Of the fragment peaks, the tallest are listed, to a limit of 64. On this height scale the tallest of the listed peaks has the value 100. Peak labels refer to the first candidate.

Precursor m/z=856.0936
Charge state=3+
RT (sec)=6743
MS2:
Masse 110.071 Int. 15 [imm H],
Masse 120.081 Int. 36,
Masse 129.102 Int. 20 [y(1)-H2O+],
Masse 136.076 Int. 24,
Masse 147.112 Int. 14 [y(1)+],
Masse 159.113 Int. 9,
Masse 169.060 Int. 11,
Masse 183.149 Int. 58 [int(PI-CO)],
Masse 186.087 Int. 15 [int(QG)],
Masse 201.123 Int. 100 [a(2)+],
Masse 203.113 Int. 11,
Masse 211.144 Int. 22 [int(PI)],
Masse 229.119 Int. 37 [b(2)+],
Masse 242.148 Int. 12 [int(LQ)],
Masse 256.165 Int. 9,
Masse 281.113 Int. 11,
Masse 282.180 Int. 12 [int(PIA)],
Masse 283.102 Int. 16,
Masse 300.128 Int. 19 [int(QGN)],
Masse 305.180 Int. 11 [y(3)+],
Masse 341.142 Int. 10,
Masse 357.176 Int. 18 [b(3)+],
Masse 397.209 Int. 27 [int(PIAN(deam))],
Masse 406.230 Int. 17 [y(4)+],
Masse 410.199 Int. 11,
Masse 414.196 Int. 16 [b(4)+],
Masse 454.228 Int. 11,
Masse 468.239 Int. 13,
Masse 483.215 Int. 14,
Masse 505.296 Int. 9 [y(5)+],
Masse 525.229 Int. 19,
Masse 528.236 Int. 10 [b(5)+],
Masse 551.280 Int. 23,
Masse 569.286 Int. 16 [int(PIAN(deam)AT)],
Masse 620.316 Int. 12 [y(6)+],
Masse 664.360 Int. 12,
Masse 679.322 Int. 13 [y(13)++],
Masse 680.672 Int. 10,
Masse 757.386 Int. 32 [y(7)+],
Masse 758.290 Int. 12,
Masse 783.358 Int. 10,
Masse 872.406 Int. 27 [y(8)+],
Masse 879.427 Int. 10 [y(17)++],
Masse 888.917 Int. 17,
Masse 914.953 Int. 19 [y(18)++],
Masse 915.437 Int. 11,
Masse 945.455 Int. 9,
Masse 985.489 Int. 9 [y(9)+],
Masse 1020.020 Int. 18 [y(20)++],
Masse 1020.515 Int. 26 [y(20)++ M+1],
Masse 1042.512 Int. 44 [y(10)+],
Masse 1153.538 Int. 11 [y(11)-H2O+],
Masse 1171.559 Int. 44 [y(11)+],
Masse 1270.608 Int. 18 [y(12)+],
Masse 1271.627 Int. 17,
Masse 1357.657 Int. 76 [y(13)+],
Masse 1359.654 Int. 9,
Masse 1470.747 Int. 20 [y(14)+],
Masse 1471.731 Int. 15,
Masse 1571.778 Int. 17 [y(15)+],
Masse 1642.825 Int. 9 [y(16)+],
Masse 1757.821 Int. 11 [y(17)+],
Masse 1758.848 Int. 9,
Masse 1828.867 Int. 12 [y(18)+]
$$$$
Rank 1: DLQGNPIAN(deam)ATISVEGIDHDVTSAK
Probability: 0.98
Modifications: deamidation on N9 | Chemical formula: C108H176N30O42 | Calculated monoisotopic mass: 2565.2558 Da | Matched intensity: 71% | Bond coverage: 21 of 24 | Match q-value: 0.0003 | Neutral mass: 2565.259 Da | Order taken from the database: D1-L2, P6-I7, S23-A24

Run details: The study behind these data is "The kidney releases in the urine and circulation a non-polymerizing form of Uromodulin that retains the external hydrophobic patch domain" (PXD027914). Sample source (organism): Homo sapiens. Recorded for this sample: material: urine; method: Orbitrap Exploris 480, FAIMS 3 compensation voltages, 180 min gradient. The protease here was trypsin. Acquired with HCD fragmentation.